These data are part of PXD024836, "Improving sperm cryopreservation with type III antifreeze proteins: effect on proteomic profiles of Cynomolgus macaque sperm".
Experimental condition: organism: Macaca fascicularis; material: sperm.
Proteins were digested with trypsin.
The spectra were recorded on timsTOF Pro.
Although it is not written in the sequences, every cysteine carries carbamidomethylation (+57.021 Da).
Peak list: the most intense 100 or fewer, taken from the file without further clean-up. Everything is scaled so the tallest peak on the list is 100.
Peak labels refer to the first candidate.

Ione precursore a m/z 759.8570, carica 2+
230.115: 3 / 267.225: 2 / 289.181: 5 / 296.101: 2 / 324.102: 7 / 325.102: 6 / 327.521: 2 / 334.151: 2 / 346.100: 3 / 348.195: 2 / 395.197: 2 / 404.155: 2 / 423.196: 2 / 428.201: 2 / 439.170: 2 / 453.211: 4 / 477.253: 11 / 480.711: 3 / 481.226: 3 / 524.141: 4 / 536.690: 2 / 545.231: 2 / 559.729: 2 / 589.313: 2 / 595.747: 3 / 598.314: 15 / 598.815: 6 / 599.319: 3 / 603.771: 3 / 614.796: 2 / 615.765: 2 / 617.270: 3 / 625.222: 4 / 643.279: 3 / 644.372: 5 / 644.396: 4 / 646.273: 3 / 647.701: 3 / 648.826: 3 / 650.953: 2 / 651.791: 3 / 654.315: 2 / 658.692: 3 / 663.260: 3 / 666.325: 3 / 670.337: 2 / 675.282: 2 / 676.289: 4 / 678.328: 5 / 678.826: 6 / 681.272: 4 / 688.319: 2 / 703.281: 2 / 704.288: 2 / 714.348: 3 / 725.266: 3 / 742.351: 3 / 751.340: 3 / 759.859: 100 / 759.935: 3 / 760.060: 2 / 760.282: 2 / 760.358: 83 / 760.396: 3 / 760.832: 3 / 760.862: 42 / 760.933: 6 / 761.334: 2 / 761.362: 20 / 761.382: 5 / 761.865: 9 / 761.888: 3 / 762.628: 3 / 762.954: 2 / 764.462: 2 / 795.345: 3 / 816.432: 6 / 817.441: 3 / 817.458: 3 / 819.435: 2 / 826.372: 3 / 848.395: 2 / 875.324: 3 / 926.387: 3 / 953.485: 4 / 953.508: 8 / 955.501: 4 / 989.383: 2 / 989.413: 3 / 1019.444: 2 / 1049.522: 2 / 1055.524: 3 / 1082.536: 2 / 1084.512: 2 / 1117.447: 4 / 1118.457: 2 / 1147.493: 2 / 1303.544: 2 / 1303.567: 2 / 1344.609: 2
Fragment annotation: y3 = 289.18 | a2 = 296.10 | b2 = 324.10 | int. HGDL = 423.20 | y9++ = 477.25 | y11-H2O++ = 589.31 | y11++ = 598.31 | y11++ iso1 = 598.82 | y11++ iso2 = 599.32 | b10++ = 615.77 | y6 = 644.40 | a5 = 675.28 | y12++ = 678.33 | y12++ iso1 = 678.83 | b5 = 703.28 | p-NH3++ = 751.34 | p++ = 759.86 | y8 = 816.43 | y8 iso1 = 817.44 | b7 = 875.32 | y9 = 953.51 | y10 = 1082.54 | b9 = 1117.45 | b9 iso1 = 1118.46
Possible identities:
* YCIEHGDLELAAK [99%]
Mods: only the fixed ones; Calculated monoisotopic mass: 1517.7184 Da; Precursor error: -12.5 ppm; Backbone bonds with an ion: 8 of 12; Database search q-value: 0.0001; Measured neutral mass: 1517.699 Da; Specificity: one end was not made by the enzyme